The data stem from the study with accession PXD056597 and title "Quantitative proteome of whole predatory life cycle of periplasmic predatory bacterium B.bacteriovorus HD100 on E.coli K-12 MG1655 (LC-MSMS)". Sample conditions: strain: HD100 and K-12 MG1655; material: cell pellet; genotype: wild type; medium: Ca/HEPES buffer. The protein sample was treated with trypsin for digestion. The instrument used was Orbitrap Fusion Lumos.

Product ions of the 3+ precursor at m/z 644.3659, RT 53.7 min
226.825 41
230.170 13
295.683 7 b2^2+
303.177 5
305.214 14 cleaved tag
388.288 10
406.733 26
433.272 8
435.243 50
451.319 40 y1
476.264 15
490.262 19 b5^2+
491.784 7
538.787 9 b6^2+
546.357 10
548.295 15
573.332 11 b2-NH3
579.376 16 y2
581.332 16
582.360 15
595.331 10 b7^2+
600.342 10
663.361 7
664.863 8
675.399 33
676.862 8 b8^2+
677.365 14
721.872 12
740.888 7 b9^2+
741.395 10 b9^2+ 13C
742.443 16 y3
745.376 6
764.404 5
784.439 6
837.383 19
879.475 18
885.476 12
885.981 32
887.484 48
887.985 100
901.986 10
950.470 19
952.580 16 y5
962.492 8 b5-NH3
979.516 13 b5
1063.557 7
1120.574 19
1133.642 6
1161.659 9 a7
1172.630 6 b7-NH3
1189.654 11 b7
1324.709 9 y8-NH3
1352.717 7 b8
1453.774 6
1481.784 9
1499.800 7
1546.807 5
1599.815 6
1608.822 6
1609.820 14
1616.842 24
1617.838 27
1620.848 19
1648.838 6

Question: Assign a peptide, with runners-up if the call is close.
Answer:
- [+304.2071]-ERPYEPLYQK[+304.2071]	0.99
Probable second peptide in the scan: [+304.2071]-AGIEHGLLYNQEQR (3+), giving y2 303.177, b2 433.272, b3 546.357, b4 675.399, y6 837.383, y7 950.470, y8 1063.557, y9 1120.574